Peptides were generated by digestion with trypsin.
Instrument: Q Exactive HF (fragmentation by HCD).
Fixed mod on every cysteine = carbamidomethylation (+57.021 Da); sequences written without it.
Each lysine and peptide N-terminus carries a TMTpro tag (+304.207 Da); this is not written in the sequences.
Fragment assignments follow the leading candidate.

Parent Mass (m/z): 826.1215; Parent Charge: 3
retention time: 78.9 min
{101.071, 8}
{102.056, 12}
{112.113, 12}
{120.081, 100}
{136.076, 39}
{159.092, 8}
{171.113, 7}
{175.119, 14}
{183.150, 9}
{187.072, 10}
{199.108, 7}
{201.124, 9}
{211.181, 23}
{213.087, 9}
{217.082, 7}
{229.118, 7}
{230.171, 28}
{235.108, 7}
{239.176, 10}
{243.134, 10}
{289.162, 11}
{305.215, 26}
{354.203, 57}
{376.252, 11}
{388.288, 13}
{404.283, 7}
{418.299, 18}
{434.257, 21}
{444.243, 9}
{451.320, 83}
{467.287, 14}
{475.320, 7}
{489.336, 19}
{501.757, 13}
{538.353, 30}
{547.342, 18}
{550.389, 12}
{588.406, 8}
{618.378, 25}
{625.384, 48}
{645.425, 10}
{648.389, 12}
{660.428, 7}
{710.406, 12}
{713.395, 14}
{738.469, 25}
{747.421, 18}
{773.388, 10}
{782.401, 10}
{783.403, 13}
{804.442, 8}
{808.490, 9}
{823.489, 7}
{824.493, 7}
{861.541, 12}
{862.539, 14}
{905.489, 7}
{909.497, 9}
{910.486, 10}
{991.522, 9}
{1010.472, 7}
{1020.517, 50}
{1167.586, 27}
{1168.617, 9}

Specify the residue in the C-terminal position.
Lysine (K)

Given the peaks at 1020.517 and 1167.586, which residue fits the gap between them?
Delta = 147.069; match: phenylalanine (F) (residue mass 147.068).

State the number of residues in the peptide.
Residues: 17.

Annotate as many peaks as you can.
y1 = 451.320, y2 = 538.353, y3 = 625.384, y4 = 738.469, b1 = 376.252, b2 = 489.336, b3 = 618.378, b4 = 747.421, b5 = 804.442, b6 = 905.489, b7 = 1020.517, b8 = 1167.586, internal EG = 187.072, internal LS = 201.124, internal TD = 217.082, internal DI = 229.118, internal IE = 243.134, E immonium = 102.056, F immonium = 120.081, cleaved tag = 305.215

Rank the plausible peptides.
AIEEGTDFIETDILSSK
Confidence: high, 90%
Could also be: none in contention